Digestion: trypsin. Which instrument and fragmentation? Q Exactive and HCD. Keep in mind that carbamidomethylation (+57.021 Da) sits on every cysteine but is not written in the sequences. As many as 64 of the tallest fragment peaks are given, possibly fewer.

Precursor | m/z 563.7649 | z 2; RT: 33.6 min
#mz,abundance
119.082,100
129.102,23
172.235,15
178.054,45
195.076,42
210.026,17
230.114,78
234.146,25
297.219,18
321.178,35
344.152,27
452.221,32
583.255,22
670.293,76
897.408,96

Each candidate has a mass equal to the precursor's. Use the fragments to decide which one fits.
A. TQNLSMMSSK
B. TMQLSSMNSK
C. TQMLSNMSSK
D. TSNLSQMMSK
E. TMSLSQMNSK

Answer: A

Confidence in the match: almost certain
Peak identities: y2 at 234.146 | y3 at 321.178 | y4 at 452.221 | y5 at 583.255 | y6 at 670.293 | y8 at 897.408 | b2 at 230.114 | b3 at 344.152 | y1-H2O at 129.102